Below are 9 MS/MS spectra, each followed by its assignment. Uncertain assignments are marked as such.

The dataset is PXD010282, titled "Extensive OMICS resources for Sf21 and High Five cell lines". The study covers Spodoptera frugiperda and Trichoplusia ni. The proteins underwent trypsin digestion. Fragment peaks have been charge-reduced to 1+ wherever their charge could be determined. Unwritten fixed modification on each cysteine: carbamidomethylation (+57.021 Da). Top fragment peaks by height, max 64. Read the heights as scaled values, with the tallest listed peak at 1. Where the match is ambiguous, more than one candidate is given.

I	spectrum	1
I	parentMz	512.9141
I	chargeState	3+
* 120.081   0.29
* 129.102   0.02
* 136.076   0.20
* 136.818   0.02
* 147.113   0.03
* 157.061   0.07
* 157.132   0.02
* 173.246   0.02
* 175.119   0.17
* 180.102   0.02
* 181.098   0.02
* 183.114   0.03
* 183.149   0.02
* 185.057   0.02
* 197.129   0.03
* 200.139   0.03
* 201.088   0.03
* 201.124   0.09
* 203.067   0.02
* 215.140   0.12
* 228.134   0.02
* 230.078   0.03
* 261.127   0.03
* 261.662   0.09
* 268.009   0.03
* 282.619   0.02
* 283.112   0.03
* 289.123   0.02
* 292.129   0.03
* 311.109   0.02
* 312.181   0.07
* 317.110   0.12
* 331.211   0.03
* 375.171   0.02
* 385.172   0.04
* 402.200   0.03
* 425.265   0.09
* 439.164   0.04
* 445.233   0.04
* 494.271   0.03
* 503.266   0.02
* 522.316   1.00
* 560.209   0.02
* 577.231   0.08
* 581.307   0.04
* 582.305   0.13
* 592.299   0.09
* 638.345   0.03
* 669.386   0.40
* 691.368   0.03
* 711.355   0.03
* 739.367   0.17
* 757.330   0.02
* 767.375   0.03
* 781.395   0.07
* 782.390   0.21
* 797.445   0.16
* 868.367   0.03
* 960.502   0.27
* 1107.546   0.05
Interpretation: SN[Deamidated]NIM[Oxidation]YQFPLHR (90%); alternatively SNN[Deamidated]IM[Oxidation]YQFPLHR (5%)
Too few site-determining ions to place the modification firmly.
Peak identities (best match): {"175.119": "y1 +R", "312.181": "y2 +H", "425.265": "y3 +L", "522.316": "y4 +P", "261.662": "y4++", "669.386": "y5 +F", "797.445": "y6 +Q", "960.502": "y7 +Y", "1107.546": "y8 +M[Oxidation]", "203.067": "b2 +SN[Deamidated]", "317.110": "b3 +N", "577.231": "b5 +IM[Oxidation]", "868.367": "b7 +YQ", "185.057": "b2-H2O", "560.209": "b5-NH3", "200.139": "int(NI-CO)", "228.134": "int(NI)", "230.078": "int(N[Deamidated]N)", "261.127": "int(IM[Oxidation])", "283.112": "int(M[Oxidation]Y-CO)", "292.129": "int(YQ)", "311.109": "int(M[Oxidation]Y)", "375.171": "int(NIM[Oxidation])", "439.164": "int(M[Oxidation]YQ)", "120.081": "immonium F", "136.076": "immonium Y"}

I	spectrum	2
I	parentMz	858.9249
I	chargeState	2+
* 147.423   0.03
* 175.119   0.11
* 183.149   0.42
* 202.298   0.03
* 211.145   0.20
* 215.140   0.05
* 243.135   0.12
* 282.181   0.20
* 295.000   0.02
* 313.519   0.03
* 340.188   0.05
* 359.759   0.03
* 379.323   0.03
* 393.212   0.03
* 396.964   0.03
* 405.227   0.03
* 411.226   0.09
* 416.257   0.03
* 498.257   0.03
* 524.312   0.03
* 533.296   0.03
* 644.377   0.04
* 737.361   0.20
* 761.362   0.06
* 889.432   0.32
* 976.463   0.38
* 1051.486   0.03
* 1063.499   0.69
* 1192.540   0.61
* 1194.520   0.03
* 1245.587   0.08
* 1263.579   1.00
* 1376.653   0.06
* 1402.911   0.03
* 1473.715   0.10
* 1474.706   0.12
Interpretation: LEPIAESSGANNGAMVR selected as M+1 (99%)
Peak identities: {"175.119": "y1 +R", "405.227": "y3 +MV", "889.432": "y9", "976.463": "y10 +S", "1063.499": "y11 +S", "1192.540": "y12 +E", "1263.579": "y13 +A", "1376.653": "y14 +I", "1473.715": "y15 +P", "737.361": "y15++", "243.135": "b2 +LE", "340.188": "b3 +P", "524.312": "b5 +IA", "215.140": "a2", "183.149": "int(PI-CO)", "211.145": "int(PI)", "282.181": "int(PIA)", "411.226": "int(EPIA)", "498.257": "int(PIAES)", "1474.706": "y15 isotope"}

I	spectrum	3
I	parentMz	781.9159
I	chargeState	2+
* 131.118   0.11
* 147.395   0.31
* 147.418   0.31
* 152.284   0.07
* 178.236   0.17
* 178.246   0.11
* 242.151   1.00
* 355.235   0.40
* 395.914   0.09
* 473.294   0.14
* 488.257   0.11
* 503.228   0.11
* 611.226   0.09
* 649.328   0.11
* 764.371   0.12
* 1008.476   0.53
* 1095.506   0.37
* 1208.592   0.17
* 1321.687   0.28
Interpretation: LQLLSPFDKW[Oxidation]DGK (60%)
Peak identities: {"649.328": "y5", "764.371": "y6 +D", "1008.476": "y8 +PF", "1095.506": "y9 +S", "1208.592": "y10 +L", "1321.687": "y11 +L", "242.151": "b2 +LQ", "355.235": "b3 +L", "503.228": "y4-H2O"}

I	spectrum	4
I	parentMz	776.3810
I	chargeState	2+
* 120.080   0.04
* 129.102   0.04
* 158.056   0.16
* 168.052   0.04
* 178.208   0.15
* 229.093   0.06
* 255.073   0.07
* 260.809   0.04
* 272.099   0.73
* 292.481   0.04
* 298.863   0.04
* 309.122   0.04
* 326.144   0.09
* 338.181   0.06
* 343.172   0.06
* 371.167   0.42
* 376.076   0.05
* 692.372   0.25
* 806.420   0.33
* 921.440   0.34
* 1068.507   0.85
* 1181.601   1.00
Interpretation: [Carbamyl]-NNVLFDNPGTVYR (90%)
Peak identities: {"338.181": "y2 +YR", "692.372": "y6", "806.420": "y7 +N", "921.440": "y8 +D", "1068.507": "y9 +F", "1181.601": "y10 +L", "158.056": "b1 +[Carbamyl]-N", "272.099": "b2 +N", "371.167": "b3 +V", "255.073": "b2-NH3", "343.172": "a3", "120.080": "immonium F"}

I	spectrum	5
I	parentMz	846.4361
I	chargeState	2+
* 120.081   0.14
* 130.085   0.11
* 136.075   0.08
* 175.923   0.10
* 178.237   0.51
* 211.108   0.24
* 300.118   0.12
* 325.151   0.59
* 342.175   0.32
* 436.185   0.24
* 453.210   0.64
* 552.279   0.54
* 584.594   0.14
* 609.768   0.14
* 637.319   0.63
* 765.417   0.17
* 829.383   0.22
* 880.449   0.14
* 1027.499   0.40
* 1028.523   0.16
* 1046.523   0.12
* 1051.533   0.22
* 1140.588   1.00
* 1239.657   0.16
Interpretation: LN[Ammonia-loss]NQVLFDKPTYEK (60%); alternatively LNN[Ammonia-loss]QVLFDKPTYEK (10%); alternatively LNNQ[Ammonia-loss]VLFDKPTYEK (5%)
Too few site-determining ions to place the modification firmly.
Peak identities (best match): {"637.319": "y5", "765.417": "y6 +K", "880.449": "y7 +D", "1027.499": "y8 +F", "1140.588": "y9 +L", "1239.657": "y10 +V", "211.108": "b2 +LN[Ammonia-loss]", "325.151": "b3 +N", "453.210": "b4 +Q", "552.279": "b5 +V", "130.085": "y1-NH3", "436.185": "b4-NH3", "342.175": "int(NQV)", "120.081": "immonium F", "136.075": "immonium Y"}

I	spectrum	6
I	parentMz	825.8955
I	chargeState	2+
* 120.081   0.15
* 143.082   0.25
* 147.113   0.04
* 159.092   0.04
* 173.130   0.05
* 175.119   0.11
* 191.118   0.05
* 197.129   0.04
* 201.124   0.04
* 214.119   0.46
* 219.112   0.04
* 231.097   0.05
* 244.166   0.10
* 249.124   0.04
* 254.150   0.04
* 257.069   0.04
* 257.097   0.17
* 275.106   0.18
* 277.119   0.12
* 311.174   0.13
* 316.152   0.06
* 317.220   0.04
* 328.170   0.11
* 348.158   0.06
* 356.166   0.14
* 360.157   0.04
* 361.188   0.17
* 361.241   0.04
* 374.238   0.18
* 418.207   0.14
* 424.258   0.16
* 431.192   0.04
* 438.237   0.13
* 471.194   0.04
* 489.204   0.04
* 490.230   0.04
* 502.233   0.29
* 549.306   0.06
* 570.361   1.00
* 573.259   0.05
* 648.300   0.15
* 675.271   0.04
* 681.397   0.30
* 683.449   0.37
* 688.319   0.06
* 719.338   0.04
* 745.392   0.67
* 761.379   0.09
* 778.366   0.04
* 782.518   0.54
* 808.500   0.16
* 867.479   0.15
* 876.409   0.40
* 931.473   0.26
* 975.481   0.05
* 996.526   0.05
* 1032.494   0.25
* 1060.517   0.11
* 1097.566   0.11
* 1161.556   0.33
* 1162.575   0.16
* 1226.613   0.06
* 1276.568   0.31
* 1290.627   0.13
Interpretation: [Carbamyl]-VAFETEWPEM[Oxidation]KPK (80%)
Peak identities: {"147.113": "y1 +K", "244.166": "y2 +P", "745.392": "y6", "931.473": "y7 +W", "1060.517": "y8 +E", "1161.556": "y9 +T", "719.338": "y11++ +FE", "143.082": "b1 +[Carbamyl]-V", "214.119": "b2 +A", "361.188": "b3 +F", "490.230": "b4 +E", "681.397": "y6-CH4SO", "867.479": "y7-CH4SO", "1097.566": "y9-CH4SO", "1226.613": "y10-CH4SO", "348.158": "int(AFE)", "502.233": "int(PEM[Oxidation]K)", "120.081": "immonium F", "159.092": "immonium W"}

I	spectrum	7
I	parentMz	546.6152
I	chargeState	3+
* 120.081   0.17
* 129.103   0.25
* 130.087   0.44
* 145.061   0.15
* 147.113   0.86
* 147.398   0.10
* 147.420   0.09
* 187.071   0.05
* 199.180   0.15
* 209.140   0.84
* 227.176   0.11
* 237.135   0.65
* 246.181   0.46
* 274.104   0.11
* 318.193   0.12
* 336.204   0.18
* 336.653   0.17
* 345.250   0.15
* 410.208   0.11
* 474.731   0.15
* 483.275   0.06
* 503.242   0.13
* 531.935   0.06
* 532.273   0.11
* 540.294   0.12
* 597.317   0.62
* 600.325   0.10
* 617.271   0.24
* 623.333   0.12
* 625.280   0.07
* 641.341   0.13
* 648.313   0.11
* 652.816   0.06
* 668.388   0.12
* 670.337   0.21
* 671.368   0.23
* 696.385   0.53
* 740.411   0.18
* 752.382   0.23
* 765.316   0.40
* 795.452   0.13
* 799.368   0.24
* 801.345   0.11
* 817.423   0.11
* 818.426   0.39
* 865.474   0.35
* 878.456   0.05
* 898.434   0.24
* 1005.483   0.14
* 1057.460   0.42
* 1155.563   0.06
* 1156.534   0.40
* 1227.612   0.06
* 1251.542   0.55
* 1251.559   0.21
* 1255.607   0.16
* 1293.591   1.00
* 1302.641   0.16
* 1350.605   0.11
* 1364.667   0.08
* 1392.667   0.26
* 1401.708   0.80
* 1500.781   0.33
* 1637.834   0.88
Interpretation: HVVFGTVVEGMDVVK and a sodium ion in place of a proton (+21.982 Da), position not fixed by the fragments (90%)
Peak identities: {"147.113": "y1 +K", "246.181": "y2 +V", "345.250": "y3 +V", "799.368": "y7", "898.434": "y8 +V", "1155.563": "y11 +GTV", "1302.641": "y12 +F", "1401.708": "y13 +V", "1500.781": "y14 +V", "237.135": "b2 +HV", "336.204": "b3 +V", "483.275": "b4 +F", "540.294": "b5 +G", "641.341": "b6 +T", "740.411": "b7 +V", "1293.591": "b12", "1392.667": "b13 +V", "129.103": "y1-H2O", "130.087": "y1-NH3", "318.193": "b3-H2O", "623.333": "b6-H2O", "209.140": "a2", "1364.667": "a13", "1637.834": "parent", "120.081": "immonium F"}

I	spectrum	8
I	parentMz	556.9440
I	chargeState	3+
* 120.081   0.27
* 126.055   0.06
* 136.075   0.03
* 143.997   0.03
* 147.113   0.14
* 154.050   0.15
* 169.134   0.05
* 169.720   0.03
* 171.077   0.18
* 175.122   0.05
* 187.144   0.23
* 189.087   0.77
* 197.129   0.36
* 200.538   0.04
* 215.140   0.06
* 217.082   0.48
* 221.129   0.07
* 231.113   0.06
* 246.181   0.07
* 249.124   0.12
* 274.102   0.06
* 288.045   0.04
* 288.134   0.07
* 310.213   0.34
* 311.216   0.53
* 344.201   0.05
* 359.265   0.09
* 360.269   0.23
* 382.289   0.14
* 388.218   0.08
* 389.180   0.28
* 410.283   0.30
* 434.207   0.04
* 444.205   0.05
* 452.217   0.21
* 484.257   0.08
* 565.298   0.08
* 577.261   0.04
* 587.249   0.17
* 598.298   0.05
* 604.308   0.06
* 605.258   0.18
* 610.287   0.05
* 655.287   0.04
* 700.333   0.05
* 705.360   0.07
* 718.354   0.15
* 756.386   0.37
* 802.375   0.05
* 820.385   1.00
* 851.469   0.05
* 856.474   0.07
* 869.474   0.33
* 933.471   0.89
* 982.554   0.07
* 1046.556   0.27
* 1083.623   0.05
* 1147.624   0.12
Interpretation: SEGTFTIIDT[Dehydrated]GIGM[Oxidation]TK (60%); alternatively SEGTFTIID[Dehydrated]TGIGM[Oxidation]TK (10%); alternatively SEGTFTIIDTGIGM[Oxidation]T[Dehydrated]K (5%)
Too few site-determining ions to place the modification firmly.
Peak identities (best match): {"147.113": "y1 +K", "452.217": "y4 +GM[Oxidation]T", "565.298": "y5 +I", "705.360": "y7 +T[Dehydrated]G", "820.385": "y8 +D", "933.471": "y9 +I", "1046.556": "y10 +I", "217.082": "b2 +SE", "274.102": "b3 +G", "388.218": "y4-CH4SO", "434.207": "y4-H2O", "604.308": "y6-H2O", "756.386": "y8-CH4SO", "802.375": "y8-H2O", "869.474": "y9-CH4SO", "982.554": "y10-CH4SO", "605.258": "b6-H2O", "189.087": "a2", "187.144": "int(TI-CO)", "197.129": "int(TI-H2O)", "215.140": "int(TI)", "221.129": "int(TF-CO)", "231.113": "int(TF-H2O)", "249.124": "int(TF)", "120.081": "immonium F"}

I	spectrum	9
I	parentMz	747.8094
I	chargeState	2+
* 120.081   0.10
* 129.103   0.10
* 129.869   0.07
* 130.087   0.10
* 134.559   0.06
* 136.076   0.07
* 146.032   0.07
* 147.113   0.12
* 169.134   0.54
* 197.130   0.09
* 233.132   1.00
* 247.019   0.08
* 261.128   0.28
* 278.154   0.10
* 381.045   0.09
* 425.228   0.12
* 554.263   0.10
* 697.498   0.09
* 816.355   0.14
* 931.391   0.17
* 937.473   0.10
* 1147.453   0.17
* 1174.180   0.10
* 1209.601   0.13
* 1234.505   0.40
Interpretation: M[Oxidation]ISSEN[Deamidated]FDEFMK (99%)
Peak identities: {"147.113": "y1 +K", "278.154": "y2 +M", "425.228": "y3 +F", "554.263": "y4 +E", "816.355": "y6 +FD", "931.391": "y7 +N[Deamidated]", "1147.453": "y9 +SE", "1234.505": "y10 +S", "261.128": "b2 +M[Oxidation]I", "129.103": "y1-H2O", "130.087": "y1-NH3", "197.130": "b2-CH4SO", "233.132": "a2", "120.081": "immonium F"}